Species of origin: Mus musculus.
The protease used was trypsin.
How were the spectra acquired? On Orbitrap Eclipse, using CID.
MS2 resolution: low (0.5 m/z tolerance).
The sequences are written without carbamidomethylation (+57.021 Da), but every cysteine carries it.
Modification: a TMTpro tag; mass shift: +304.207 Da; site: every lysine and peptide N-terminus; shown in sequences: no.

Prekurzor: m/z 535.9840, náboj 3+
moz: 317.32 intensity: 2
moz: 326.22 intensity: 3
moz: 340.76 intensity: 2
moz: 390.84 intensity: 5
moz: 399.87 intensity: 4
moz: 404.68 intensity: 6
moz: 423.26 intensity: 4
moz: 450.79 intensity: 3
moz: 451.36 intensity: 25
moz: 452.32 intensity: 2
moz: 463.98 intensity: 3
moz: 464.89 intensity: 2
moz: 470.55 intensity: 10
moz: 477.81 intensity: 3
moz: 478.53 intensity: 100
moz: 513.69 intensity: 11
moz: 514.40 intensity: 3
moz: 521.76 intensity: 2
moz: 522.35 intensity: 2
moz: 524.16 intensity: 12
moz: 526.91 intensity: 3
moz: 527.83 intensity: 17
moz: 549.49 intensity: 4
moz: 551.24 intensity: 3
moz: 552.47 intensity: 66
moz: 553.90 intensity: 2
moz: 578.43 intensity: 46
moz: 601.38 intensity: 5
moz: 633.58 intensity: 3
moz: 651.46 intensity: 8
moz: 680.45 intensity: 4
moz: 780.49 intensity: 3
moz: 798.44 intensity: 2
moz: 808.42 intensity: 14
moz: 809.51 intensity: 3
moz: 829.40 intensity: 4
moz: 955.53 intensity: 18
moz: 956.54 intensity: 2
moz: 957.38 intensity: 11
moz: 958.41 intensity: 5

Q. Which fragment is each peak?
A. 451.36 -> y1, 552.47 -> y2, 651.46 -> y3, 326.22 -> y3²⁺, 399.87 -> y4²⁺, 463.98 -> y5²⁺, 549.49 -> b2, 680.45 -> b3, 808.42 -> b4, 955.53 -> b5, 478.53 -> b5²⁺, 527.83 -> b6²⁺, 578.43 -> b7²⁺, 452.32 -> y1 M+1, 809.51 -> b4 M+1, 956.54 -> b5 M+1

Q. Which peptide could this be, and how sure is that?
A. MLMQFVTK - secure, 99%

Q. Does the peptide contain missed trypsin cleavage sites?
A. Zero.